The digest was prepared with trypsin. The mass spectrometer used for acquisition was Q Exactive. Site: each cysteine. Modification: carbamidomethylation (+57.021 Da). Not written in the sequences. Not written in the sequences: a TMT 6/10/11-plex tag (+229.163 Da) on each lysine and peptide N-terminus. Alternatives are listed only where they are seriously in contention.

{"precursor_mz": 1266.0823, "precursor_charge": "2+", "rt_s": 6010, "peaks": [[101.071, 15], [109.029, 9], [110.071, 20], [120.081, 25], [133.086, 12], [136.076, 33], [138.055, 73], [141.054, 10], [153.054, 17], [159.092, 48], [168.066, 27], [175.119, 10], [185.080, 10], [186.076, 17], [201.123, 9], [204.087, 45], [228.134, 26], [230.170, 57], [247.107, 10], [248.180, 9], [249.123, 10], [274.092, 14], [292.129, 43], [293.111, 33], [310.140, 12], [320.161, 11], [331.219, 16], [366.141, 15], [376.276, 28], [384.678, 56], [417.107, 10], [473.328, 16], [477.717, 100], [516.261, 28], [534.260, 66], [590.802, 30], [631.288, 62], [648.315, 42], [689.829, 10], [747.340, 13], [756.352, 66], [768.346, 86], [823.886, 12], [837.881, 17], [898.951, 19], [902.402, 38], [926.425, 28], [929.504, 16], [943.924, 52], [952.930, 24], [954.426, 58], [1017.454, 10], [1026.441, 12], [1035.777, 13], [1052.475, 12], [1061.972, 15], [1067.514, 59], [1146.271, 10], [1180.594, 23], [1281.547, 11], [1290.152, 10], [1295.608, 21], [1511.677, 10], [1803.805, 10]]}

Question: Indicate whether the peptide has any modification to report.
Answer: No, none to report.

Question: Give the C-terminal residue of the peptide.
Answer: Tyrosine [Y].

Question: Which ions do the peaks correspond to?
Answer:
m/z 310.140: y2 +QY
m/z 516.261: b3 +GND
m/z 631.288: b4 +D
m/z 768.346: b5 +H
m/z 954.426: b6 +W
m/z 1067.514: b7 +I
m/z 1180.594: b8 +I
m/z 648.315: b9++ +D
m/z 756.352: b11++ +TD
m/z 837.881: b12++ +Y
m/z 1803.805: b13 +E
m/z 902.402: b13++
m/z 952.930: b14++ +T
m/z 1061.972: b16++ +FA
m/z 292.129: y2-H2O
m/z 293.111: y2-NH3
m/z 689.829: b10-H2O++
m/z 747.340: b11-H2O++
m/z 943.924: b14-H2O++
m/z 1017.454: b15-H2O++
m/z 926.425: a6
m/z 228.134: int VQ
m/z 249.123: int TF
m/z 320.161: int TFA
m/z 101.071: imm Q
m/z 110.071: imm H
m/z 120.081: imm F
m/z 136.076: imm Y
m/z 159.092: imm W
m/z 230.170: tag ion

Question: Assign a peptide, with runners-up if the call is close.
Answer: GNDDHWIIDTDYETFAVQY
Reliability: 99%

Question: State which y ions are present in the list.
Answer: y2.

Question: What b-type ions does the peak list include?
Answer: b3, b4, b5, b6, b7, b8, b9, b11, b12, b13, b14 and b16.

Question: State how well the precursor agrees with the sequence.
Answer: We calculate m/z 1266.0818, so the error is +0.4 ppm.